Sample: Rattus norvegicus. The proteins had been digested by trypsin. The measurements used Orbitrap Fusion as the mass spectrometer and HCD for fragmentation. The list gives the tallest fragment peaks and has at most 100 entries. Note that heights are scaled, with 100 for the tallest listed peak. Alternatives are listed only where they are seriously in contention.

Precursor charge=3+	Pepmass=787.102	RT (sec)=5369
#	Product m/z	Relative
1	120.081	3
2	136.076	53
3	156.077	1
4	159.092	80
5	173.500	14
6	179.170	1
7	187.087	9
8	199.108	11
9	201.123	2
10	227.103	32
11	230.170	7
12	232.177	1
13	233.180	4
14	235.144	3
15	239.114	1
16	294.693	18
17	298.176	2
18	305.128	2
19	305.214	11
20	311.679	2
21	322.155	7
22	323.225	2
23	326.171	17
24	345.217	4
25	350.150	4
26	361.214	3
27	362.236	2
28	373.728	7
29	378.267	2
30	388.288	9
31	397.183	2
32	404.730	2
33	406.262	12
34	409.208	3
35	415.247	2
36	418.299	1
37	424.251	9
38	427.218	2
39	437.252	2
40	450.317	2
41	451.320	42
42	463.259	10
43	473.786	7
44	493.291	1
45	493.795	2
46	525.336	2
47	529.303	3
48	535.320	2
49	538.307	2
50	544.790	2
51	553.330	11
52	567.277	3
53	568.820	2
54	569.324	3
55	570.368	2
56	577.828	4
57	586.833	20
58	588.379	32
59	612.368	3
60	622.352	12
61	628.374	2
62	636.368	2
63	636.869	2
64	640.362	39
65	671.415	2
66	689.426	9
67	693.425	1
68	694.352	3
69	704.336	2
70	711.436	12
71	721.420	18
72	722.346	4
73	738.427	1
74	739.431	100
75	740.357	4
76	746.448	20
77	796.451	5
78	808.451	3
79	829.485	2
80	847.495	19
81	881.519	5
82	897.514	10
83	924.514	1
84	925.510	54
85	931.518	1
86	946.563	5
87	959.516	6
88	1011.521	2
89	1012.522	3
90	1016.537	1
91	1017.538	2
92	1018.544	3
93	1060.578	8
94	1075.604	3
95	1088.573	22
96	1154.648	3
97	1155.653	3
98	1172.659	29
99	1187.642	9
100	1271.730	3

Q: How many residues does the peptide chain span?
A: Its length is 15 residues.

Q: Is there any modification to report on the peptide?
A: Yes. Modification(s): a TMTpro tag on the N-terminus and a TMTpro tag on K15.

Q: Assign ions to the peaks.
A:
* 451.320 = y_1 +K[+304.2071]
* 588.379 = y_2 +H
* 294.693 = y_2^2
* 689.426 = y_3 +T
* 345.217 = y_3^2
* 746.448 = y_4 +G
* 373.728 = y_4^2
* 847.495 = y_5 +T
* 424.251 = y_5^2
* 946.563 = y_6 +V
* 473.786 = y_6^2
* 1075.604 = y_7 +E
* 538.307 = y_7^2
* 1172.659 = y_8 +P
* 586.833 = y_8^2
* 1271.730 = y_9 +V
* 636.368 = y_9^2
* 406.262 = b_1 +[+304.2071]-T
* 553.330 = b_2 +F
* 640.362 = b_3 +S
* 739.431 = b_4 +V
* 925.510 = b_5 +W
* 1088.573 = b_6 +Y
* 1187.642 = b_7 +V
* 570.368 = y_2-H2O
* 671.415 = y_3-H2O
* 829.485 = y_5-H2O
* 415.247 = y_5-H2O^2
* 529.303 = y_7-H2O^2
* 1154.648 = y_8-H2O
* 577.828 = y_8-H2O^2
* 535.320 = b_2-H2O
* 622.352 = b_3-H2O
* 721.420 = b_4-H2O
* 378.267 = a_1
* 525.336 = a_2
* 612.368 = a_3
* 711.436 = a_4
* 897.514 = a_5
* 1060.578 = a_6
* 199.108 = internal-PE-CO
* 201.123 = internal-VT
* 227.103 = internal-PE
* 239.114 = internal-TH
* 322.155 = internal-WY-CO
* 326.171 = internal-VPE
* 350.150 = internal-WY
* 397.183 = internal-TGTH
* 427.218 = internal-PEVT
* 120.081 = immonium F
* 136.076 = immonium Y
* 159.092 = immonium W
* 305.214 = whole tag
* 636.869 = y_9^2+i
* 1155.653 = y_8-H2O+i

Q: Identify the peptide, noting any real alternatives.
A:
- [+304.2071]-TFSVWYVPEVTGTHK[+304.2071] 0.99

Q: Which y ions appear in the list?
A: y1, y2, y3, y4, y5, y6, y7, y8 and y9.